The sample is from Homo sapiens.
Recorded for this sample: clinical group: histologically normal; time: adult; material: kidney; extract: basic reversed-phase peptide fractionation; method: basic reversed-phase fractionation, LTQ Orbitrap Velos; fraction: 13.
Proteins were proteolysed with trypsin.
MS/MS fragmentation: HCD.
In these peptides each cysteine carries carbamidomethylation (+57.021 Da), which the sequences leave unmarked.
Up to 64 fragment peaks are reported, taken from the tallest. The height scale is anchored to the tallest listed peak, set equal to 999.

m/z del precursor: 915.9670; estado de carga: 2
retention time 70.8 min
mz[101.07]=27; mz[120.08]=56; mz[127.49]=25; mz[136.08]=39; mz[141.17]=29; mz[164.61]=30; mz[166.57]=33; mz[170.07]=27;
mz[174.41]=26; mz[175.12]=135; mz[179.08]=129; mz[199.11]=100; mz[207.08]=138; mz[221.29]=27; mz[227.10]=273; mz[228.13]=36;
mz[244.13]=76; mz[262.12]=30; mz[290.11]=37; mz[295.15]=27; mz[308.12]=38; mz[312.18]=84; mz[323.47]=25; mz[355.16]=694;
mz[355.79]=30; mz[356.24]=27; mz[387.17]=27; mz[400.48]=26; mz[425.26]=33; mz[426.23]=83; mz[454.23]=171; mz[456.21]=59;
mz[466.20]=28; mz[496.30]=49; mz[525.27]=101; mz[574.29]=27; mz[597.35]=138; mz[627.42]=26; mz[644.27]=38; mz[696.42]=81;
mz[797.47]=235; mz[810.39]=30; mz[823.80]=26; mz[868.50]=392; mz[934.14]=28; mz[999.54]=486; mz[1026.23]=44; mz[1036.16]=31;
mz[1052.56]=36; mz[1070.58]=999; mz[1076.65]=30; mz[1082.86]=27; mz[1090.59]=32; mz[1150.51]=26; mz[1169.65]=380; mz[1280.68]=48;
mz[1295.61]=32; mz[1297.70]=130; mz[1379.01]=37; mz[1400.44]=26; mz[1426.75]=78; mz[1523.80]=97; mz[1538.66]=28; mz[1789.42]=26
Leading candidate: (+43.01)-YTPEQVAMATVTALHR
Chance of being right: 99%
PTMs: carbamylation on the N-terminus
Formula: C79H127N23O25S
Monoisotopic mass: 1829.9094 Da
Precursor mass error: +5.5 ppm
Explained intensity: 83%
Protein match: Fructose-bisphosphate aldolase B (ALDOB, P05062)
Observed mass: 1829.919 Da
Stretches of unproven order: none
Ion assignments: 175.12 is y1, 312.18 is y2, 425.26 is y3, 496.30 is y4, 597.35 is y5, 696.42 is y6, 797.47 is y7, 868.50 is y8, 999.54 is y9, 1070.58 is y10, 1169.65 is y11, 1297.70 is y12, 1426.75 is y13, 1523.80 is y14, 207.08 is b1, 308.12 is b2, 295.15 is y2-NH3, 1052.56 is y10-H2O, 1280.68 is y12-NH3, 290.11 is b2-H2O, 387.17 is b3-H2O, 644.27 is b5-H2O, 179.08 is a1, 199.11 is internal-TP, 227.10 is internal-PE, 228.13 is internal-QV, 355.16 is internal-PEQ, 454.23 is internal-PEQV, 456.21 is internal-TPEQ, 525.27 is internal-PEQVA, 101.07 is imm(Q), 136.08 is imm(Y)